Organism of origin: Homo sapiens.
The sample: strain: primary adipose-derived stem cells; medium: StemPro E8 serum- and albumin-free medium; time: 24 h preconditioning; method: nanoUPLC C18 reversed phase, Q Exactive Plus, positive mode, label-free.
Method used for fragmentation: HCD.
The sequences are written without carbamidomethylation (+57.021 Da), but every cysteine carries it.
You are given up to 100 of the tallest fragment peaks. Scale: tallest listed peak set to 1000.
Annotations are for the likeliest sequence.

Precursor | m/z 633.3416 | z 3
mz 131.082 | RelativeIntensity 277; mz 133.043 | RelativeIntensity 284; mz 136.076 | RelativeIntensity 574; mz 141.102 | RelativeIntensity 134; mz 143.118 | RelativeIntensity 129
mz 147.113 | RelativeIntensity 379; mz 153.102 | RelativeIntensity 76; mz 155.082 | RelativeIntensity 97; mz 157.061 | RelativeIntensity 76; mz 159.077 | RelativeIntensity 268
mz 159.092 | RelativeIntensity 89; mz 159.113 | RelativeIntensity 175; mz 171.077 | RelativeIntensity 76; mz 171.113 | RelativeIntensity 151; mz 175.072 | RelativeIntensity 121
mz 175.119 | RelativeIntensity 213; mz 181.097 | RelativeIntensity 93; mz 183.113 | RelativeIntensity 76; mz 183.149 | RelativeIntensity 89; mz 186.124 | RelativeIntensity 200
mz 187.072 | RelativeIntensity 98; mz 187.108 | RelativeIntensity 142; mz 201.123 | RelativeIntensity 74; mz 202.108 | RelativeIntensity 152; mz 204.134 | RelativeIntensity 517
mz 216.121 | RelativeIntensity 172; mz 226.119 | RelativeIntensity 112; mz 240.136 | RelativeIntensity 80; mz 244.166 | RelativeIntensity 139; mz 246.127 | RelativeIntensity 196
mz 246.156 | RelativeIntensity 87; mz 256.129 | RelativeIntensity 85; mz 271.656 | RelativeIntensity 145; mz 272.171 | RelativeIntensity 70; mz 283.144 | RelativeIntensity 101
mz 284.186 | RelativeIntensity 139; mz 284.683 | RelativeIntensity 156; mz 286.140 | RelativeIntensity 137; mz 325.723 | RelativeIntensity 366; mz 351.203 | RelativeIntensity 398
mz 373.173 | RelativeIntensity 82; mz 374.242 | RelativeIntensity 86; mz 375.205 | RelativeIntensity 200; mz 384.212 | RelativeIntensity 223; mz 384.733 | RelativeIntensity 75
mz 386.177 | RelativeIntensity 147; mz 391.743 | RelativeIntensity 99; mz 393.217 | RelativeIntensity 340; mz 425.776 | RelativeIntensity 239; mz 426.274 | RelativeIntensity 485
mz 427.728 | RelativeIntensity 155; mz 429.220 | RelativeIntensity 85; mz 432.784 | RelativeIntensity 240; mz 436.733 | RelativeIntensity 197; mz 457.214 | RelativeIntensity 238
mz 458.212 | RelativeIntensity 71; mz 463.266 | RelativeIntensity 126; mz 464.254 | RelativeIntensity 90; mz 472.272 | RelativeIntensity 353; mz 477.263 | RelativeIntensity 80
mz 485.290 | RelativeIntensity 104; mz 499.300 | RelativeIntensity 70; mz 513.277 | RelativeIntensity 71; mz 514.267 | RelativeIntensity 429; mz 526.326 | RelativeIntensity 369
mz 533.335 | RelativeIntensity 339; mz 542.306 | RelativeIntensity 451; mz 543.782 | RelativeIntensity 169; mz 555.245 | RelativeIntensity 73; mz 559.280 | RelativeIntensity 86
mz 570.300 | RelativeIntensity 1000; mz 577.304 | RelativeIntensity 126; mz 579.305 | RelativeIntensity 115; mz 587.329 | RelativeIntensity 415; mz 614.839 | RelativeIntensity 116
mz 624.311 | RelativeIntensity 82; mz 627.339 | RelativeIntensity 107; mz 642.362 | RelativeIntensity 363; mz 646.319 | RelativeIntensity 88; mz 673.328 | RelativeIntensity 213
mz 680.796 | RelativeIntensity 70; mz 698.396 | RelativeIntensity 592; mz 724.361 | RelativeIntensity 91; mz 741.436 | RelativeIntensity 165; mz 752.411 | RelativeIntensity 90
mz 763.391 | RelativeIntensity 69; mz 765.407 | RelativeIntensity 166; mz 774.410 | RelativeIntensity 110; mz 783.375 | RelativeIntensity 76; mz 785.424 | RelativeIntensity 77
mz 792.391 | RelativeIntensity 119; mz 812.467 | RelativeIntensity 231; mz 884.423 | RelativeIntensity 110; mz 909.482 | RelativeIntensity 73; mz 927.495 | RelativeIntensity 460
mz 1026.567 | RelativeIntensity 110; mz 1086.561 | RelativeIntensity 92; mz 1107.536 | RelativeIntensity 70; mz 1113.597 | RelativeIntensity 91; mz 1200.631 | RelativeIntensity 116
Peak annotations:
147.113 → y1 +K
204.134 → y2 +G
351.203 → y3 +F
514.267 → y4 +Y
642.362 → y5 +K
741.436 → y6 +V
812.467 → y7 +A
927.495 → y8 +D
464.254 → y8^2
1026.567 → y9 +V
1113.597 → y10 +S
1200.631 → y11 +S
386.177 → b4
457.214 → b5 +A
570.300 → b6 +L
698.396 → b7 +K
785.424 → b8 +S
393.217 → b8^2
436.733 → b9^2 +S
1086.561 → b11 +VD
543.782 → b11^2
579.305 → b12^2 +A
774.410 → b15^2 +VKY
186.124 → y2-H2O
187.108 → y2-NH3
909.482 → y8-H2O
384.212 → b8-H2O^2
427.728 → b9-H2O^2
477.263 → b10-H2O^2
765.407 → b15-H2O^2
429.220 → a5
542.306 → a6
627.339 → precursor-H2O^3
143.118 → int. AV-CO
157.061 → int. SS-H2O
159.077 → int. DA-CO
171.113 → int. AV
175.072 → int. SS
187.072 → int. DA
286.140 → int. VDA
373.173 → int. SVDA
136.076 → Y immonium
Call: GGRDALKSSVDAVKYFGK
Conf.: near certain, 99%
Calculated mass: 1897.0058 Da
Matched intensity: 53%
Backbone bonds with an ion: 14 of 17
Protein: Collagen alpha-1(VI) chain (COL6A1, P12109)
Location: 108-125
Protein's organism: Homo sapiens